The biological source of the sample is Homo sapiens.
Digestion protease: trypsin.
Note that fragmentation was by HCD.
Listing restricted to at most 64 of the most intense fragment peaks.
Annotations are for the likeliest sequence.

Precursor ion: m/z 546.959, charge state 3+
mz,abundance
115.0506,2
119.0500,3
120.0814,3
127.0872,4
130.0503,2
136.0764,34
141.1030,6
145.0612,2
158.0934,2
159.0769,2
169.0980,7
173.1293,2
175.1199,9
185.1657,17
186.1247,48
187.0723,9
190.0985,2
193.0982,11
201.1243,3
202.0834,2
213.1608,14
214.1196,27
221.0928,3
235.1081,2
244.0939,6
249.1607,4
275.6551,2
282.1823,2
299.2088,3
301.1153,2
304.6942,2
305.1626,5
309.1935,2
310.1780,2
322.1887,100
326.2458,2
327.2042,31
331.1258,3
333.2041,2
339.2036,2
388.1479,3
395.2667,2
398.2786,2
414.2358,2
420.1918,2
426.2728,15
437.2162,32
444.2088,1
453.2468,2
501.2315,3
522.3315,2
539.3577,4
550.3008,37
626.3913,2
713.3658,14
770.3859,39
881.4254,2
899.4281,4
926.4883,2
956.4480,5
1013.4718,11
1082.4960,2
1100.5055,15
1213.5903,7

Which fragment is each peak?
322.1887: y2, 186.1247: a2, 770.3859: y6, 550.3008: y4, 136.0764: imm. Y, 437.2162: y3, 327.2042: b3, 214.1196: b2, 185.1657: VL-CO internal, 426.2728: b4, 1100.5055: y10, 213.1608: VL internal, 713.3658: y5, 1013.4718: y9, 193.0982: GY-CO internal, 175.1199: y1, 187.0723: GE internal, 1213.5903: y11, 244.0939: GGE internal, 305.1626: y2-NH3, 956.4480: y8, 539.3577: b5, 899.4281: y7, 120.0814: imm. F, 299.2088: a3, 331.1258: SGGE internal, 221.0928: GY internal, 201.1243: LS internal, 1082.4960: y10-H2O, 202.0834: SGG internal, 420.1918: y3-NH3, 158.0934: y1-NH3, 275.6551: y4++, 173.1293: LS-CO internal, 115.0506: GG internal, 881.4254: y7-H2O, 626.3913: b6, 310.1780: b3-NH3, 301.1153: GGEG internal, 522.3315: b5-NH3, 398.2786: a4, 326.2458: LVL internal, 145.0612: SG internal, 159.0769: GE-CO internal, 309.1935: b3-H2O

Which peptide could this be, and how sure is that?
{"NVLVLSGGEGYIDFR": "near certain, 99%"}